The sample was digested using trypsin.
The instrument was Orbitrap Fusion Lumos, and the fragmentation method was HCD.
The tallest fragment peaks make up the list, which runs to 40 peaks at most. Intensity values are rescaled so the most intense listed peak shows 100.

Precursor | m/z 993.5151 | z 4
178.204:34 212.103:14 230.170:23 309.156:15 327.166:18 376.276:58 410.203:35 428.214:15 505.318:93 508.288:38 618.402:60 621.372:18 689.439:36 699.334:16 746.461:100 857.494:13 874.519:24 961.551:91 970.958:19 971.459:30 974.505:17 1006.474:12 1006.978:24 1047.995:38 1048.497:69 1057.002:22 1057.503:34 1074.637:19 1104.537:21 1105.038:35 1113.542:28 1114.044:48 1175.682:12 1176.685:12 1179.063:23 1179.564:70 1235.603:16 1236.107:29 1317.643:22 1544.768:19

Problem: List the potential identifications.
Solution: VISHAISEHVEDAGVHSGDATLMLPTQTISQGAIEK(+229.16)
Estimated confidence: firm

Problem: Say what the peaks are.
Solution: 746.461 [y(5)], 505.318 [y(2)], 961.551 [y(7)], 1048.497 [b(21)-H2O++ M+1], 618.402 [y(3)], 376.276 [y(1)], 1114.044 [b(22)++ M+1], 508.288 [b(5)], 1047.995 [b(21)-H2O++], 689.439 [y(4)], 1105.038 [b(22)-H2O++ M+1], 1057.503 [b(21)++ M+1], 971.459 [b(19)++ M+1], 1236.107 [b(24)++ M+1], 1113.542 [b(22)++], 874.519 [y(6)], 1006.978 [b(20)++ M+1], 230.170 [whole tag], 1179.063 [b(23)++], 1317.643 [b(12)], 1057.002 [b(21)++], 1104.537 [b(22)-H2O++], 1074.637 [y(8)], 1544.768 [b(15)], 970.958 [b(19)++], 327.166 [int(PTQ)], 621.372 [b(6)], 974.505 [b(9)], 1235.603 [b(24)++], 428.214 [int(PTQT)], 309.156 [int(PTQ-H2O)], 857.494 [y(6)-NH3], 1176.685 [y(9) M+1], 1006.474 [b(20)++], 1175.682 [y(9)]

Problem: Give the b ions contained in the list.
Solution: b5, b6, b9, b12, b15, b19, b20, b21, b22, b23 and b24.

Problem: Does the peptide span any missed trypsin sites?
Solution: No missed cleavages.